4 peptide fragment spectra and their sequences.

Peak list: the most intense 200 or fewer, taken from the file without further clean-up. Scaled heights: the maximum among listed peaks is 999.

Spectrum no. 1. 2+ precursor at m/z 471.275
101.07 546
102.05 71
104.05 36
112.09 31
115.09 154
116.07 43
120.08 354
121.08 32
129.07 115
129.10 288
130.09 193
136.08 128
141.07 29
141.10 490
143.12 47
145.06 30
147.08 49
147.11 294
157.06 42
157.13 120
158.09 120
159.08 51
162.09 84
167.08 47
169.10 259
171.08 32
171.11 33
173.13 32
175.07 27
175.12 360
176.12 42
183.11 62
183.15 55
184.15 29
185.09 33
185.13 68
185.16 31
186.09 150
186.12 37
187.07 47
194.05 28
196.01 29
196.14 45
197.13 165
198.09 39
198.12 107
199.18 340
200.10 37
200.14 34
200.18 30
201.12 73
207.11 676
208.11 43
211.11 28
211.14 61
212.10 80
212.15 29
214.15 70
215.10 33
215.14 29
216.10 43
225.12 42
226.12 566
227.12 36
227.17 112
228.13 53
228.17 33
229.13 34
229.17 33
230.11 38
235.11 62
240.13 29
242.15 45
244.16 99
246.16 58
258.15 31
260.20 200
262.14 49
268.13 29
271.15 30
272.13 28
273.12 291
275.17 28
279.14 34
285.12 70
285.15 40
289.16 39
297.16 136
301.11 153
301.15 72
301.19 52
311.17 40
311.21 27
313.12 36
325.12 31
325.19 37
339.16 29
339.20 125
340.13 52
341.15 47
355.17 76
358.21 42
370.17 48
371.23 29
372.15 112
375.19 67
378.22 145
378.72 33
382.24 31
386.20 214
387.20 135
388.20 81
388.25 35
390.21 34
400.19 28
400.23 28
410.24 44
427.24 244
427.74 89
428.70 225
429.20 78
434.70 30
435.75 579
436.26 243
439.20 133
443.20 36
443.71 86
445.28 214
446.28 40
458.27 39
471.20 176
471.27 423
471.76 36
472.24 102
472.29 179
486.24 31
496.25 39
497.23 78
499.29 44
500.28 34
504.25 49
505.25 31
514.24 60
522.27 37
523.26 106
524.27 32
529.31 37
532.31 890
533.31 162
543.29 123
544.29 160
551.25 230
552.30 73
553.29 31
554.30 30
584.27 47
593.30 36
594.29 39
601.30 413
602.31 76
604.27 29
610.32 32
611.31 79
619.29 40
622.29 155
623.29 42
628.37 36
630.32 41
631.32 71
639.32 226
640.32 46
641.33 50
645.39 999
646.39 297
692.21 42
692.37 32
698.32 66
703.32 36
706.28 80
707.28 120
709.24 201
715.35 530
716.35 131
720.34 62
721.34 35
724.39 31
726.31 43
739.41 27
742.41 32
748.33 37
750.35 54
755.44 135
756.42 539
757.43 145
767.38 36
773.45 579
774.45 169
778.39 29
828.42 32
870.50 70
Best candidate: APQISGQIK
Conf.: 99%
Marked peaks:
101.07 → imm. Q
129.10 → y1-18
130.09 → y1-17
141.10 → a2
147.11 → y1
169.10 → b2
258.15 → y5-17^2
260.20 → y2
273.12 → int(SGQ)
279.14 → b3-18
297.16 → b3
339.20 → int(PQI)
371.23 → y3-17
378.22 → y7-18^2
378.72 → y7-18^2 isotope
382.24 → a4
386.20 → int(QISG)
388.25 → y3
410.24 → b4
427.24 → y8-17^2
427.74 → y8-17^2 isotope
435.75 → y8^2
436.26 → y8^2 isotope
445.28 → y4
446.28 → y4 isotope
471.27 → p^2
532.31 → y5
533.31 → y5 isotope
611.31 → int(PQISGQ)
628.37 → y6-17
645.39 → y6
646.39 → y6 isotope
755.44 → y7-18
756.42 → y7-17
757.43 → y7-17 isotope
773.45 → y7
774.45 → y7 isotope
870.50 → y8

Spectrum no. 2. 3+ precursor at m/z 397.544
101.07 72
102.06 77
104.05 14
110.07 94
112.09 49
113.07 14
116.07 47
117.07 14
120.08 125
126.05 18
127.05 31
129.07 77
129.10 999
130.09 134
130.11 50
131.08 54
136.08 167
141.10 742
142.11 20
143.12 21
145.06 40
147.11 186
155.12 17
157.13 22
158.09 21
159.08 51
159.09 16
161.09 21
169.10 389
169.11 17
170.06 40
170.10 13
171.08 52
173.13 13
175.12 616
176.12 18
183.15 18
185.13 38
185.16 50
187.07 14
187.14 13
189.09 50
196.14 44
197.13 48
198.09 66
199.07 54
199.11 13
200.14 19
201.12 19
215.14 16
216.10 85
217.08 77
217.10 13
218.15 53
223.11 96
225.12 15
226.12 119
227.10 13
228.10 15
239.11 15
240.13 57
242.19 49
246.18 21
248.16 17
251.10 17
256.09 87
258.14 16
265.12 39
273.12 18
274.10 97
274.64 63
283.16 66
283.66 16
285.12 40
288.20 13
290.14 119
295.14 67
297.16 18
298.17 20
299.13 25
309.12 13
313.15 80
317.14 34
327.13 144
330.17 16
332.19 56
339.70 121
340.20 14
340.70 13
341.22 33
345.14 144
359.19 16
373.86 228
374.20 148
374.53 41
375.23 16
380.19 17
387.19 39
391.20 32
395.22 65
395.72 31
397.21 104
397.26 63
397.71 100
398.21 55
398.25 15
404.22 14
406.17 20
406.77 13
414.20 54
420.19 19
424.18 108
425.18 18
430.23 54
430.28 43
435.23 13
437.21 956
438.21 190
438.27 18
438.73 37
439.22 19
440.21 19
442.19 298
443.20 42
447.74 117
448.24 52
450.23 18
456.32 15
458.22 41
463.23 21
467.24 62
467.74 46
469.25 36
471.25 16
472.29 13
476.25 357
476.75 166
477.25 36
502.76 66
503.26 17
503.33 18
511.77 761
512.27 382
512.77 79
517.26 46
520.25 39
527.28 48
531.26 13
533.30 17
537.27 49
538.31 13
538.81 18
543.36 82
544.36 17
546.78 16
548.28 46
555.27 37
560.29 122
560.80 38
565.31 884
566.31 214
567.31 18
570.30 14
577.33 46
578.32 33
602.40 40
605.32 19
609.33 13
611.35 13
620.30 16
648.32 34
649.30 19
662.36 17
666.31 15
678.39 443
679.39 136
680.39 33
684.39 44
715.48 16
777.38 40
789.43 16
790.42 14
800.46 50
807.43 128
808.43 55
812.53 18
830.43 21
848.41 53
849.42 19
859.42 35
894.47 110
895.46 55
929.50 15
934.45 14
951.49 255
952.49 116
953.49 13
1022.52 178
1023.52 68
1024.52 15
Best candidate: APAGSEIKFDR
Conf.: 99%
Marked peaks:
101.07 → int(AG-28)
102.06 → imm. E
112.09 → imm. R-17
117.07 → int(GS-28)
120.08 → imm. F
127.05 → int(GS-18)
129.07 → int(AG)
141.10 → a2
142.11 → a2 isotope
145.06 → int(GS)
158.09 → y1-17
169.10 → b2
170.10 → b2 isotope
175.12 → y1
176.12 → y1 isotope
189.09 → int(SE-28)
198.09 → int(AGS-18)
199.07 → int(SE-18)
216.10 → int(AGS)
217.08 → int(SE)
217.10 → int(AGS) isotope
226.12 → int(PAG)
240.13 → b3
242.19 → int(IK)
256.09 → int(GSE-18)
273.12 → y2-17
274.10 → int(GSE)
274.64 → y4-17^2
283.16 → y4^2
283.66 → y4^2 isotope
290.14 → y2
297.16 → b4
313.15 → int(PAGS)
339.70 → y5^2
340.20 → y5^2 isotope
345.14 → int(AGSE)
373.86 → y10^3
374.20 → y10^3 isotope
374.53 → y10^3 2nd isotope
387.19 → int(GSEI)
391.20 → int(KFD)
395.22 → y6-18^2
395.72 → y6-18^2 isotope
404.22 → y6^2
420.19 → y3-17
437.21 → y3
438.21 → y3 isotope
438.73 → y7-18^2
439.22 → y7-17^2
442.19 → int(PAGSE)
443.20 → int(PAGSE) isotope
447.74 → y7^2
448.24 → y7^2 isotope
467.24 → y8-18^2
467.74 → y8-18^2 isotope
476.25 → y8^2
476.75 → y8^2 isotope
477.25 → y8^2 2nd isotope
502.76 → y9-18^2
503.26 → y9-18^2 isotope
511.77 → y9^2
512.27 → y9^2 isotope
512.77 → y9^2 2nd isotope
548.28 → y4-17
555.27 → int(PAGSEI)
560.29 → y10^2
560.80 → y10^2 isotope
565.31 → y4
566.31 → y4 isotope
567.31 → y4 2nd isotope
678.39 → y5
679.39 → y5 isotope
789.43 → y6-18
807.43 → y6
808.43 → y6 isotope
894.47 → y7
951.49 → y8
952.49 → y8 isotope
953.49 → y8 2nd isotope
1022.52 → y9
1023.52 → y9 isotope
1024.52 → y9 2nd isotope

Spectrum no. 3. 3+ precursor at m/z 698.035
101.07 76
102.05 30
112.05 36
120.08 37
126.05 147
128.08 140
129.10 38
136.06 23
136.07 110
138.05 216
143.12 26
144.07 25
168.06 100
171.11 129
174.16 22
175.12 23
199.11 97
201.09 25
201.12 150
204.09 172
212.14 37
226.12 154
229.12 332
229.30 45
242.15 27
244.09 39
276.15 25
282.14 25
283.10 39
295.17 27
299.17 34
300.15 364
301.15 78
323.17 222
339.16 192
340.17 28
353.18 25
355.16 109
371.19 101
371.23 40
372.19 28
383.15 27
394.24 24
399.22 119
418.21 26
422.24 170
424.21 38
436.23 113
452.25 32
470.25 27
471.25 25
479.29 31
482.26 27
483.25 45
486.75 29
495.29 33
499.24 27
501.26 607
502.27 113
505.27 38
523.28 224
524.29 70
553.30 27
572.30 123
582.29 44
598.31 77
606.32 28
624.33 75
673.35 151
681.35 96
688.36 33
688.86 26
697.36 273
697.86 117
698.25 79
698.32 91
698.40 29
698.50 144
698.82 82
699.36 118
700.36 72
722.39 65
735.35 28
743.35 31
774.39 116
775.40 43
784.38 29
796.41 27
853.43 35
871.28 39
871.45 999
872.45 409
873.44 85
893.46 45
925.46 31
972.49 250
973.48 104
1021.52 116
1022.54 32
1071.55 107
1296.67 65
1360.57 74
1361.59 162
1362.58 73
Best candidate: VEAVAQTPPQVTPTTAPQEK
Conf.: 99%
Marked peaks:
101.07 → imm. Q
102.05 → imm. E
129.10 → y1-18
143.12 → int(AV-28)
171.11 → int(AV)
199.11 → int(TP)
201.09 → int(EA)
201.12 → a2
226.12 → int(PQ)
229.12 → b2
242.15 → int(AVA)
276.15 → y2
282.14 → b3-18
299.17 → int(VAQ)
300.15 → b3
301.15 → b3 isotope
323.17 → int(PPQ)
355.16 → int(PQE)
371.19 → int(EAVA)
372.19 → int(EAVA) isotope
399.22 → b4
422.24 → int(PPQV)
424.21 → int(QTPP)
436.23 → y8^2
452.25 → b5-18
470.25 → b5
483.25 → y4-18
486.75 → y9^2
501.26 → y4
502.27 → y4 isotope
523.28 → int(PPQVT)
524.29 → int(PPQVT) isotope
572.30 → y5
598.31 → b6
624.33 → int(PQVTPT)
673.35 → y6
681.35 → b7-18
688.36 → y13-18^2
688.86 → y13-18^2 isotope
774.39 → y7
775.40 → y7 isotope
796.41 → b8
853.43 → y8-18
871.45 → y8
872.45 → y8 isotope
893.46 → b9
972.49 → y9
1021.52 → b10
1071.55 → y10
1296.67 → y12

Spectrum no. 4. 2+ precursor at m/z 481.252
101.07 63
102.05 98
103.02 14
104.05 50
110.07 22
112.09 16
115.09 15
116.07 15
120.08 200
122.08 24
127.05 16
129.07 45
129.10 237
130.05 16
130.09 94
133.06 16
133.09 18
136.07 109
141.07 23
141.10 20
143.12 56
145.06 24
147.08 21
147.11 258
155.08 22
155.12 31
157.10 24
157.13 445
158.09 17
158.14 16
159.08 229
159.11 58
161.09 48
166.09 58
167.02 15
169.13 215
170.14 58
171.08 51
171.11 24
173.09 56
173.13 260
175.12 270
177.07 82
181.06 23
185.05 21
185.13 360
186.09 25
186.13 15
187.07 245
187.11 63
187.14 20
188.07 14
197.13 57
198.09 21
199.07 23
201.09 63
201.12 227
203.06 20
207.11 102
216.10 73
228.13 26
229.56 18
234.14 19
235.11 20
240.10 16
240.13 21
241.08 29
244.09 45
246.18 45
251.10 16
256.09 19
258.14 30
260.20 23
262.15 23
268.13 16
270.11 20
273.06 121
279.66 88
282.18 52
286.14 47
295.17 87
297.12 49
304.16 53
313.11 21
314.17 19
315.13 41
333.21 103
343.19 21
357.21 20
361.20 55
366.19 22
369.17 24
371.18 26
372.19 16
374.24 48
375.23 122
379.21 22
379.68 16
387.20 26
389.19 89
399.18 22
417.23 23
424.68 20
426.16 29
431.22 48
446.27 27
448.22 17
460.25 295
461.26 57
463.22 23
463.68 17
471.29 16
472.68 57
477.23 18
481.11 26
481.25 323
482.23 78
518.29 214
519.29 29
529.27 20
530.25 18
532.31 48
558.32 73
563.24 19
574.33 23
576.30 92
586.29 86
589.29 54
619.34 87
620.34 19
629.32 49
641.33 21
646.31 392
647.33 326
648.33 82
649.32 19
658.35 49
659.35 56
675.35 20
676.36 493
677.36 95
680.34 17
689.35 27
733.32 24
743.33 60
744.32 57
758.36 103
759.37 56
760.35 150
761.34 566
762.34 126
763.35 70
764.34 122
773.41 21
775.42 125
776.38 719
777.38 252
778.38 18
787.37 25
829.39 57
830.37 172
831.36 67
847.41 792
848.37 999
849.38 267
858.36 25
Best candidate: DAVGSSANLK
Conf.: 90%
Marked peaks:
129.10 → y1-18
130.09 → y1-17
147.11 → y1
159.08 → a2
187.07 → b2
188.07 → b2 isotope
258.14 → a3
260.20 → y2
268.13 → b3-18
286.14 → b3
357.21 → y3-17
374.24 → y3
379.21 → y8-18^2
481.25 → p^2
532.31 → y5
619.34 → y6
620.34 → y6 isotope
658.35 → y7-18
659.35 → y7-17
676.36 → y7
677.36 → y7 isotope
775.42 → y8

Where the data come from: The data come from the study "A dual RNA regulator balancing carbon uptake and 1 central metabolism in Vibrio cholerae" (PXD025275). The biological material was derived from Vibrio cholerae O1 biovar El Tor str. N16961. Co-immunoprecipitation proteomics to identify proteins binding the small protein VcdP in Vibrio cholerae. Wild-type cells carrying an empty vector control or a SPA-tagged VcdP over-expression plasmid were pulled down with anti-FLAG antibody, in three replicates each. Sample details: material: cell lysate immunoprecipitate; genotype: wild type with SPA-tagged vcdP over-expression plasmid; treatment: anti-FLAG pull-down; medium: LB; time: mid-log phase. The protease here was trypsin. Instrument used: Q Exactive Plus. Fragmentation used: HCD.